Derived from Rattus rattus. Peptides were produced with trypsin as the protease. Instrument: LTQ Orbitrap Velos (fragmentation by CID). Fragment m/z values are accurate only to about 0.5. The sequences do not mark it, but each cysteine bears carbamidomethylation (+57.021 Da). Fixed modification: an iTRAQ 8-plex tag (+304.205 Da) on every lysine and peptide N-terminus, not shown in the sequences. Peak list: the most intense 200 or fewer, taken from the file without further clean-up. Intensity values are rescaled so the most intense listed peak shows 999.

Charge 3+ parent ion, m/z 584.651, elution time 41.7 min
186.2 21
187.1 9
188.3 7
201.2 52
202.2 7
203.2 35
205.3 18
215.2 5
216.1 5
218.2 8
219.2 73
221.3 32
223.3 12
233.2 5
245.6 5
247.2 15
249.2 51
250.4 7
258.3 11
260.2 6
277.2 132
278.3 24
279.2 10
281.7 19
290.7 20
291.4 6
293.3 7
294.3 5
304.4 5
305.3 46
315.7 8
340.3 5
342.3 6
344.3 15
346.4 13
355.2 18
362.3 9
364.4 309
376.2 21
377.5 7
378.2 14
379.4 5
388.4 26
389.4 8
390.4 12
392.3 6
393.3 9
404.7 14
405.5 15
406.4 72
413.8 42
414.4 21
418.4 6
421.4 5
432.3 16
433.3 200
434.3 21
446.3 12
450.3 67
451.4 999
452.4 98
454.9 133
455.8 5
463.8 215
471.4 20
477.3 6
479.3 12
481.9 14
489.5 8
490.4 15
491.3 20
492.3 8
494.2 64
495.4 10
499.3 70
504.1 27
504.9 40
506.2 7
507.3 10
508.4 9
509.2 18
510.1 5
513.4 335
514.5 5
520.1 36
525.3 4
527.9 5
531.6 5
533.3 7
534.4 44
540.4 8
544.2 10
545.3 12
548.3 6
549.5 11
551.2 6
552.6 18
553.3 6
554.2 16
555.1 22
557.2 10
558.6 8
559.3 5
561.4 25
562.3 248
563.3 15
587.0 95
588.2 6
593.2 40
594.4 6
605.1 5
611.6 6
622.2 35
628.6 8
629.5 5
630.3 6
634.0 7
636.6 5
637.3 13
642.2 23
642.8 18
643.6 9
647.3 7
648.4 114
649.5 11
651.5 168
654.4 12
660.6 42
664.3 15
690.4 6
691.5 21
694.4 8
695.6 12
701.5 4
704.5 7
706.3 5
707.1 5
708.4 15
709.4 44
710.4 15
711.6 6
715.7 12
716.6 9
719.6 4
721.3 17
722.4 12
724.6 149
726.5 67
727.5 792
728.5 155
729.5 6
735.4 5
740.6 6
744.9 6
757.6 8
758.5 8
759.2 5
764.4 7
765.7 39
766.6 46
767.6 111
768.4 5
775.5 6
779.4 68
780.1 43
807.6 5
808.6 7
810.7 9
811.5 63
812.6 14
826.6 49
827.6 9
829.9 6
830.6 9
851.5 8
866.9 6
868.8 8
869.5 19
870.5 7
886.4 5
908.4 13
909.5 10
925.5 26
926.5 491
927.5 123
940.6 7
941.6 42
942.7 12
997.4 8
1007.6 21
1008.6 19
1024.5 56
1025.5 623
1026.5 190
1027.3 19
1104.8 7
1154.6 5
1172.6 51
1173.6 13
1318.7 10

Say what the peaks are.
y2++	290.7
y3++	364.4
b4++	406.4
y4++	413.8
b1	433.3
y1	451.4
y1 iso1	452.4
b5-H2O++	454.9
b5++	463.8
y5++	471.4
b6++	513.4
b2	534.4
y2-H2O	562.3
y2-H2O iso1	563.3
b7++	587.0
b3	648.4
b3 iso1	649.5
b8++ or y8-H2O++	651.5
y8++	660.6
y3-H2O	709.4
y3-H2O iso1	710.4
y3	727.5
y3 iso1	728.5
b4	811.5
b4 iso1	812.6
y4	826.6
y4 iso1	827.6
b5	926.5
b5 iso1	927.5
y5	941.6
y5 iso1	942.7
b6-H2O	1007.6
b6	1025.5
b6 iso1	1026.5
b7	1172.6
b7 iso1	1173.6

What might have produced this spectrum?
QTNYDVFEK
Match confidence: 99%

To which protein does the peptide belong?
Small ribosomal subunit protein uS15m (Mrps15, Q5XI37, Rattus norvegicus), residues 172 to 180.

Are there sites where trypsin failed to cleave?
Zero missed sites.

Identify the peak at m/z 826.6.
That's y4 at m/z 826.6, in other words the last 4 residues (VFEK), charge 1+.